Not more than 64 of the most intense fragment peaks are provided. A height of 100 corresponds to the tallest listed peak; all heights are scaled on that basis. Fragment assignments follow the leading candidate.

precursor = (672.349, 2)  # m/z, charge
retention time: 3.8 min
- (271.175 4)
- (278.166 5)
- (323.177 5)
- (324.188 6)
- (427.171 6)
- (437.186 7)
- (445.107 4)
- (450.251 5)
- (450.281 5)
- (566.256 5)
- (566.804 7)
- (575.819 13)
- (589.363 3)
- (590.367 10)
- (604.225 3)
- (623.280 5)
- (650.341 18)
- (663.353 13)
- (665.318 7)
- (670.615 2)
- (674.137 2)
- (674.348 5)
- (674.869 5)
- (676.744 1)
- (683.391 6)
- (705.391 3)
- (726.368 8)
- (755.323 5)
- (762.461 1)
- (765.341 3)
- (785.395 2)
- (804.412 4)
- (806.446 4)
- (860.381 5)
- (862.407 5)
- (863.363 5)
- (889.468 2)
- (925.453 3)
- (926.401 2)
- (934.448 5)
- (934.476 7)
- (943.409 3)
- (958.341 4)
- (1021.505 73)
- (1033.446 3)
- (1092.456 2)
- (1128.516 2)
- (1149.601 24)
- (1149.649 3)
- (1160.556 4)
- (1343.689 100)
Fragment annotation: 589.363 y5; 934.476 y8; 1021.505 y9; 1149.601 y10; 323.177 b2; 755.323 b6; 943.409 b8; 271.175 y2-17; 623.280 b5-17; 1343.689 parent
Peptide call: [+57.0215]-HKSETDTSLIR
Reliability: 55%
Other contenders: H[+57.0215]KSETDTSLIR, probability 30%
Protein: T-complex protein 1 subunit zeta (Cct6a, P80317)
Location: 198-208
Organism: Mus musculus
Measured neutral mass: 1342.683 Da

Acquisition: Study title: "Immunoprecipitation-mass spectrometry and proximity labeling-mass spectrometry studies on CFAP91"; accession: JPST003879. The biological material was derived from Mus musculus. The sample: method: nanoLC-MS/MS, timsTOF Pro. Proteolysis was carried out with trypsin.